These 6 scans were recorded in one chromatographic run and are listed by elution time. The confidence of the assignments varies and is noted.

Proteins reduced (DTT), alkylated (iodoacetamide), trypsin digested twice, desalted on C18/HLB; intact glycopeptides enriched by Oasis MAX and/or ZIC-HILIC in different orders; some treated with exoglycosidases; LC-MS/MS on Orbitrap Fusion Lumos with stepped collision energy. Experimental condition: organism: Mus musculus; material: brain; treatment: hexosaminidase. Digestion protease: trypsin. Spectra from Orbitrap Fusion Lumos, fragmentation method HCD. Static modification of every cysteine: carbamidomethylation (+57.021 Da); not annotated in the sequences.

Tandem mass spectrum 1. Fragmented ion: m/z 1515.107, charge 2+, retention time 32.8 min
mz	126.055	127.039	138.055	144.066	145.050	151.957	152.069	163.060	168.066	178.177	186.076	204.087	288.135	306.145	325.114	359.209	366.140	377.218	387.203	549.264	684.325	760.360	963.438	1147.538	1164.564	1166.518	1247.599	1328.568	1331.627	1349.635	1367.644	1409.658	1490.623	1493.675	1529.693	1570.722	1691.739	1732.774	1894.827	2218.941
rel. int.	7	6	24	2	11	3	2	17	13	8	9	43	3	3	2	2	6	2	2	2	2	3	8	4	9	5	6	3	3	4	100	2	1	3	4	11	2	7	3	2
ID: FGTVPN[+1864.6342]GSTER 0.90
Intensity explained: 70%
Residues whose order the peaks leave open: F1-T3, V4-N6, G7-S8, T9-R11
Marked peaks: y5 549.264 | b3 306.145 | b8 760.360 | b3-H2O 288.135 | b4-H2O 387.203 | HexNAc fragment oxonium 138.055 | HexNAc fragment oxonium 144.066 | HexNAc-2H2O oxonium 168.066 | HexNAc-H2O oxonium 186.076 | HexNAc oxonium 204.087 | HexHexNAc oxonium 366.140 | Y1²⁺ 684.325 | Y0 1164.564 | Y1 1367.644 | Y2 1570.722 | Y3 1732.774 | Y4 1894.827

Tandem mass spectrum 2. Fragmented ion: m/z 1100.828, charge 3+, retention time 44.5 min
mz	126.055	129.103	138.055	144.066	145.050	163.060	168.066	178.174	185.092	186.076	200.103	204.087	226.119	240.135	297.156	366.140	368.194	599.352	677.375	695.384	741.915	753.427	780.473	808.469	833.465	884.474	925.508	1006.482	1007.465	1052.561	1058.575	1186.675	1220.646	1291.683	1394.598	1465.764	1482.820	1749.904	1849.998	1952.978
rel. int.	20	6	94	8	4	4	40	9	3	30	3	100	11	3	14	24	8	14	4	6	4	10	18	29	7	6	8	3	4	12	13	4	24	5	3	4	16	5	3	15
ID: GNLSSAPAPAMPTALHSK with an N-glycan of about 1550 Da, composition not settled, taking the precursor as the M+1 isotope peak 0.90
Marked peaks: y7 753.427 | y8 884.474 | y10 1052.561 | y12 1220.646 | y13 1291.683 | y15 1465.764 | y1-H2O 129.103 | HexNAc fragment oxonium 138.055 | HexNAc fragment oxonium 144.066 | HexNAc-2H2O oxonium 168.066 | HexNAc-H2O oxonium 186.076 | HexNAc oxonium 204.087 | HexHexNAc oxonium 366.140 | Y0 1749.904 | Y1 1952.978 | int. APA 240.135

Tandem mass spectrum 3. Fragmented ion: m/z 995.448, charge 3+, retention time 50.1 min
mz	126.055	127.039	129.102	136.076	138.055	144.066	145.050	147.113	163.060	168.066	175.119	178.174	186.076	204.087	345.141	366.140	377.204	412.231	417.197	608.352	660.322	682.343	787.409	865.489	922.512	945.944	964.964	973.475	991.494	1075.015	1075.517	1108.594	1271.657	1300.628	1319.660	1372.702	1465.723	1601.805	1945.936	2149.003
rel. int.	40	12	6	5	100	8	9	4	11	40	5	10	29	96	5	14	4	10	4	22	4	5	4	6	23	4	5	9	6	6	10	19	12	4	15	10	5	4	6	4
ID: TNETQTYWGGSLPVHQK, glycosylated (about 1038 Da of glycan, composition uncertain) 0.90
Marked peaks: y1 147.113 | y3 412.231 | y5 608.352 | y8 865.489 | y9 922.512 | y10 1108.594 | y11 1271.657 | y12 1372.702 | y14 1601.805 | b3 345.141 | y1-H2O 129.102 | HexNAc fragment oxonium 138.055 | HexNAc fragment oxonium 144.066 | HexNAc-2H2O oxonium 168.066 | HexNAc-H2O oxonium 186.076 | HexNAc oxonium 204.087 | HexHexNAc oxonium 366.140 | Y0²⁺ 973.475 | Y1²⁺ 1075.015 | Y0 1945.936 | Y immonium 136.076 | Y1²⁺ M+1 1075.517

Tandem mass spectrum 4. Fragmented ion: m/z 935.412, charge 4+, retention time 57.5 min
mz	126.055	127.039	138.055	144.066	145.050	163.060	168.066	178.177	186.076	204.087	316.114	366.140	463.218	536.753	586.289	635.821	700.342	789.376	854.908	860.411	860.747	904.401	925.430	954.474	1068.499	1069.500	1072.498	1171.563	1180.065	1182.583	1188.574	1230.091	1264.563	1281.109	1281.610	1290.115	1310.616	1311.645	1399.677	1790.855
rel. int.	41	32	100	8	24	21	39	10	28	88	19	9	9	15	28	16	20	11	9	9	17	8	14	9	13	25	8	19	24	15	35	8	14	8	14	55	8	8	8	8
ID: none found

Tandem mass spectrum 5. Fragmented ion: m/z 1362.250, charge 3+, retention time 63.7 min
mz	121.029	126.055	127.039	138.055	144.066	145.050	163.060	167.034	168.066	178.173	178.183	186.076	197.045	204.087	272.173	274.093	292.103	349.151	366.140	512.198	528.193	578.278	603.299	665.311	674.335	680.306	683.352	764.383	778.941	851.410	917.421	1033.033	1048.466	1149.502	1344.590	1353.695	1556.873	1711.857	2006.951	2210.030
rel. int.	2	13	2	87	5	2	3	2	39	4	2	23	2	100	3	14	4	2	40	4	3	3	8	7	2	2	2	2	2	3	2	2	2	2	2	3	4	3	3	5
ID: AVISMLNETMNEAPEETK carrying about 2077 Da of N-glycan of unsettled composition, taking the precursor as the M+1 isotope peak 0.90
Marked peaks: y5 603.299 | y6 674.335 | y8 917.421 | y9 1048.466 | y10 1149.502 | HexNAc fragment oxonium 138.055 | HexNAc fragment oxonium 144.066 | HexNAc-2H2O oxonium 168.066 | HexNAc-H2O oxonium 186.076 | HexNAc oxonium 204.087 | HexHexNAc oxonium 366.140 | HexHexNAcFuc oxonium 512.198 | Hex2HexNAc oxonium 528.193 | Y0 2006.951 | Y1 2210.030

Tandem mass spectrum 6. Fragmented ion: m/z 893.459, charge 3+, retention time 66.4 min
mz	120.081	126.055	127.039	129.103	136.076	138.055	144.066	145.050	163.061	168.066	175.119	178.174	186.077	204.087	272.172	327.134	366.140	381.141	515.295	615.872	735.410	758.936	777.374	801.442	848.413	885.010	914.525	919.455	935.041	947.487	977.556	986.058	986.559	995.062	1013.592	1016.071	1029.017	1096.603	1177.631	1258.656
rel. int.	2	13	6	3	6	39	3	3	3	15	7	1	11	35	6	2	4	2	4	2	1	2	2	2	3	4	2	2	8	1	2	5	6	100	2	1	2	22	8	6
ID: LGVTN[+892.3172]ASLVLFRPGSVR 0.90
Intensity explained: 76%
Residues whose order the peaks leave open: L1-V3, T4-A6, S7-R12, P13-V16
Marked peaks: y1 175.119 | y5 515.295 | y11²⁺ 615.872 | y14²⁺ 758.936 | y7-NH3 801.442 | y8-NH3 914.525 | y9-NH3 1013.592 | HexNAc fragment oxonium 138.055 | HexNAc fragment oxonium 144.066 | HexNAc-2H2O oxonium 168.066 | HexNAc-H2O oxonium 186.077 | HexNAc oxonium 204.087 | HexHexNAc oxonium 366.140 | Y1²⁺ 995.062 | Y2²⁺ 1096.603 | Y3²⁺ 1177.631 | Y4²⁺ 1258.656 | F immonium 120.081